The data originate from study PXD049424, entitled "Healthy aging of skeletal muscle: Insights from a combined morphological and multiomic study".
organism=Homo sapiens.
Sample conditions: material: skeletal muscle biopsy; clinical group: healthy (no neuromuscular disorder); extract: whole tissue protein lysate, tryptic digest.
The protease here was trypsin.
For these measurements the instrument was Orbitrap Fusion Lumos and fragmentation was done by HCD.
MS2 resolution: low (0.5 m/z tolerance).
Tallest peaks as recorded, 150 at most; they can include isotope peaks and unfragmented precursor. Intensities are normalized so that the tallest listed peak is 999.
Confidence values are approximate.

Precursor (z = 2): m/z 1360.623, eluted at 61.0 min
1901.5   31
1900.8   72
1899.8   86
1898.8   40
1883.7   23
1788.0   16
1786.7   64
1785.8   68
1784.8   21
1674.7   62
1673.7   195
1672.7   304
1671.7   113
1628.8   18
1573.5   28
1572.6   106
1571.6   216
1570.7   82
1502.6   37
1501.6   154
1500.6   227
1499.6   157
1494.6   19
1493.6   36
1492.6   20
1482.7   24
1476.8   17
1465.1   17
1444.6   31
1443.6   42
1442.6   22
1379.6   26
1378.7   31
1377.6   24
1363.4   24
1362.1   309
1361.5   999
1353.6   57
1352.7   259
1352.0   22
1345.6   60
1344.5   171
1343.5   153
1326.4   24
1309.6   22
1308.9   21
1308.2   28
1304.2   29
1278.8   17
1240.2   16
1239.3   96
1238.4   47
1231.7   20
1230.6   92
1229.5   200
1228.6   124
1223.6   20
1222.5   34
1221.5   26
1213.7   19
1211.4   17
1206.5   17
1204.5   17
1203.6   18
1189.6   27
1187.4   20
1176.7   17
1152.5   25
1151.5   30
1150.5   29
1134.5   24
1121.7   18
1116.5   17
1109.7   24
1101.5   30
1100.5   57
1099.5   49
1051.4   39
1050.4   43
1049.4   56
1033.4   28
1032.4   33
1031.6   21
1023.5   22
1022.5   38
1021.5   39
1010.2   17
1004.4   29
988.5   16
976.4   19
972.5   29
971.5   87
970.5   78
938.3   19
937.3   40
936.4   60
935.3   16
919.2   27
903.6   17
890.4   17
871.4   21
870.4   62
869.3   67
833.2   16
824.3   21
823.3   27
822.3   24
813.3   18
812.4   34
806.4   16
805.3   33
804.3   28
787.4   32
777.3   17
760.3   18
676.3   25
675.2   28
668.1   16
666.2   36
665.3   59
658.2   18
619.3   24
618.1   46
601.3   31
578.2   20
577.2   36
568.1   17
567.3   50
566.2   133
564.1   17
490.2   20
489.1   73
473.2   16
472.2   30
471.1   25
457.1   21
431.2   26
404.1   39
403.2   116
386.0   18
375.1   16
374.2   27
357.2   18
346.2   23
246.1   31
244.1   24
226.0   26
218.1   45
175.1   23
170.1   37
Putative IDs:
#1 NMKDEGFNITAGVDEETGFVYGGNR, probability 99%
PTMs: none
Theoretical neutral mass: 2719.2184 Da
Share of listed intensity explained: 31%
Backbone bonds with an ion: 21 of 24
From protein: Glycogen debranching enzyme (AGL, P35573)
Location: 1229-1253
Protein's organism: Homo sapiens
Peak labels: 175.1: y1+, 403.2: y4+, 566.2: y5+, 665.3: y6+, 812.4: y7+, 869.3: y8+, 970.5: y9+, 1099.5: y10+, 1228.6: y11+, 1343.5: y12+, 1442.6: y13+, 1499.6: y14+, 1570.7: y15+, 1671.7: y16+, 1784.8: y17+, 1898.8: y18+, 1116.5: y21++, 246.1: b2+, 374.2: b3+, 489.1: b4+, 618.1: b5+, 675.2: b6+, 822.3: b7+, 936.4: b8+, 1049.4: b9+, 1150.5: b10+, 1221.5: b11+, 1377.6: b13+, 1492.6: b14+, 357.2: b3-NH3+, 471.1: b4-H2O+, 472.2: b4-NH3+, 601.3: b5-NH3+, 658.2: b6-NH3+, 804.3: b7-H2O+, 805.3: b7-NH3+, 1032.4: b9-NH3+, 1203.6: b11-H2O+, 218.1: a2+, 1021.5: a9+, 1229.5: y23-H2O++ or y23-NH3++, 404.1: y4+ isotope, 490.2: b4+ isotope, 567.3: y5+ isotope, 619.3: b5+ isotope, 806.4: b7-NH3+ isotope, 813.3: y7+ isotope, 937.3: b8+ isotope, 1050.4: b9+ isotope